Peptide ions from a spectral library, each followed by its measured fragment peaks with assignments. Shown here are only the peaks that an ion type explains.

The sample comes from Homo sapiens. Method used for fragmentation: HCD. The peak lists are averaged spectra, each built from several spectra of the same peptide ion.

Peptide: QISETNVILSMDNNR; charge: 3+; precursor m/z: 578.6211
175.118 (int. 34) = y1
214.154 (int. 8) = a2
242.149 (int. 8) = b2
272.135 (int. 7) = y2-NH3
312.155 (int. 7) = b3-NH3
403.204 (int. 56) = y3
518.232 (int. 30) = y4
649.272 (int. 30) = y5
655.301 (int. 29) = b6-H2O
673.315 (int. 27) = b6
736.302 (int. 97) = y6
754.371 (int. 30) = b7-H2O
755.361 (int. 29) = b7-NH3
849.391 (int. 100) = y7
962.469 (int. 25) = y8
Confidence: firm, 99%

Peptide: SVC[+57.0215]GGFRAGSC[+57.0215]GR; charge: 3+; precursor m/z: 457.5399
112.087 (int. 1) = imm(R-NH3)
120.081 (int. 2) = imm(F)
133.043 (int. 11) = imm(C(cam))
158.092 (int. 2) = y1-NH3
159.113 (int. 60) = a2
175.119 (int. 4) = y1
187.108 (int. 8) = b2
218.059 (int. 2) = C[+57.0215]G internal
232.141 (int. 1) = y2
275.081 (int. 3) = C[+57.0215]GG internal
382.186 (int. 1) = y7(2+)
392.172 (int. 1) = y3
395.507 (int. 2) = y11(3+)
395.841 (int. 2) = y11(3+) iso1
455.720 (int. 2) = y8(2+)
479.204 (int. 1) = y4
484.230 (int. 7) = y9(2+)
504.230 (int. 1) = y10-NH3(2+)
512.741 (int. 37) = y10(2+)
536.225 (int. 6) = y5
583.752 (int. 2) = y11-H2O(2+)
584.246 (int. 8) = y11-NH3(2+)
592.756 (int. 100) = y11(2+)
607.262 (int. 9) = y6
642.292 (int. 2) = y12(2+)
642.793 (int. 2) = y12(2+) iso1
746.337 (int. 3) = b7-H2O
893.406 (int. 1) = y8-NH3
950.427 (int. 2) = y9-NH3
1007.447 (int. 2) = y10-NH3
Confidence: firm, 99%

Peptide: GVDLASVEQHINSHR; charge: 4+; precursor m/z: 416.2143
129.102 (int. 89) = a2
131.081 (int. 1) = AS-CO internal
157.097 (int. 18) = b2
157.133 (int. 4) = LA-CO internal
158.092 (int. 3) = y1-NH3
159.076 (int. 4) = AS internal
159.112 (int. 14) = SV-CO internal
175.119 (int. 24) = y1
185.128 (int. 2) = LA internal
187.107 (int. 6) = SV internal
201.123 (int. 100) = DL-CO internal
229.117 (int. 25) = DL internal
240.097 (int. 2) = EQ-H2O internal
240.133 (int. 5) = ASV-H2O internal
258.108 (int. 2) = EQ internal
258.144 (int. 2) = ASV internal
272.124 (int. 10) = b3
300.155 (int. 2) = DLA internal
312.177 (int. 3) = y2
377.156 (int. 3) = EQH-H2O internal
382.202 (int. 11) = y6(2+)
395.166 (int. 3) = EQH internal
399.209 (int. 8) = y3
437.223 (int. 7) = y7-H2O(2+)
437.719 (int. 8) = y7-NH3(2+)
496.226 (int. 2) = y4-NH3
501.747 (int. 13) = y8-H2O(2+)
510.752 (int. 11) = y8(2+)
513.252 (int. 27) = y4
560.286 (int. 7) = y9(2+)
595.290 (int. 2) = y10-NH3(2+)
603.802 (int. 16) = y10(2+)
609.308 (int. 1) = y5-NH3
626.336 (int. 23) = y5
630.314 (int. 2) = y11-H2O(2+)
639.321 (int. 16) = y11(2+)
763.394 (int. 21) = y6
891.455 (int. 7) = y7
1020.496 (int. 6) = y8
Confidence: firm, 99%

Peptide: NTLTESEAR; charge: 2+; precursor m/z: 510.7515
102.055 (int. 7) = imm(E)
158.092 (int. 9) = y1-NH3
175.119 (int. 21) = y1
188.103 (int. 28) = a2
198.087 (int. 13) = b2-H2O
199.072 (int. 8) = b2-NH3
216.098 (int. 27) = b2
246.156 (int. 16) = y2
311.172 (int. 9) = b3-H2O
329.182 (int. 4) = b3
462.232 (int. 25) = y4
591.274 (int. 29) = y5
692.322 (int. 100) = y6
787.395 (int. 4) = y7-H2O
805.406 (int. 63) = y7
Confidence: firm, 99%